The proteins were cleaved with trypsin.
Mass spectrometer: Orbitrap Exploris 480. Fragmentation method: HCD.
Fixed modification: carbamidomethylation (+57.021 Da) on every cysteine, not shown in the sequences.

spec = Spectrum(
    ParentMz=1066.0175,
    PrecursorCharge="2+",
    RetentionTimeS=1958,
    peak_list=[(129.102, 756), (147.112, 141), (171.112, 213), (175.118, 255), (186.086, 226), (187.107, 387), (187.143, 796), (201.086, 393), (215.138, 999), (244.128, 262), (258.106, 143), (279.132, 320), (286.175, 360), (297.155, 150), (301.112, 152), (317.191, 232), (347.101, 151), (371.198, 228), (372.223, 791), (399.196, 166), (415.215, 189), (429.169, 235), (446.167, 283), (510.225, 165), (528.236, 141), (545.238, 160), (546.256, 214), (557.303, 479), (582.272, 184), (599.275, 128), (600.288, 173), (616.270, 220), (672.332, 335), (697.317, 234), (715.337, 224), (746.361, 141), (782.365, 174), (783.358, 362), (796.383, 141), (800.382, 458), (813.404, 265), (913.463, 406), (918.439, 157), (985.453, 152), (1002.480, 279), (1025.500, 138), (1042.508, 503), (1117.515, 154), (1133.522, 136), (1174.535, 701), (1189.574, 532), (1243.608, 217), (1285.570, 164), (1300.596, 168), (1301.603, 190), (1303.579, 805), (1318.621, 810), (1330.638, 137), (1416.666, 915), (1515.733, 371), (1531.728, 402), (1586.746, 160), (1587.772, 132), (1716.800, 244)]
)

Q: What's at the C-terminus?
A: A, alanine.

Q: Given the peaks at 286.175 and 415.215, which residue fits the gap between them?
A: The residue matching the gap of 129.040 is glutamate (E), residue mass 129.043.

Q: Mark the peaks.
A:
ion	m/z
y2 +PA	187.11
y3 +G	244.13
y4 +K	372.22
y6 +GQ	557.30
y7 +D	672.33
y8 +Q	800.38
y9 +I	913.46
y10 +E	1042.51
y11 +F	1189.57
y12 +E	1318.62
y14 +NV	1531.73
y16 +GQ	1716.80
b2 +TL	215.14
b3 +A	286.18
b4 +E	415.22
b6 +GQ	600.29
b8 +NV	813.40
y8-H2O	782.37
y8-NH3	783.36
y10-NH3	1025.50
y12-H2O	1300.60
y12-NH3	1301.60
b7-NH3	697.32
b8-NH3	796.38
a2	187.14
GQ internal	186.09
AE internal	201.09
AEG internal	258.11
QDG internal	301.11
GQKG internal	371.20
GQNV internal	399.20
EGQN internal	429.17

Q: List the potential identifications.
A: TLAEGQNVEFEIQDGQKGPA 0.99

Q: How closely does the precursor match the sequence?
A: Taking 1066.0187 as the calculated m/z, the error equals -1.2 ppm.

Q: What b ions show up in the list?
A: b2, b3, b4, b6 and b8.

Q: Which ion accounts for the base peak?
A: The ion observed at m/z 215.138 is b2. It represents the first 2 residues (TL), charge 1+.

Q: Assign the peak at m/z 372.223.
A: The ion y4 accounts for m/z 372.223: the last 4 residues (KGPA), charge 1+.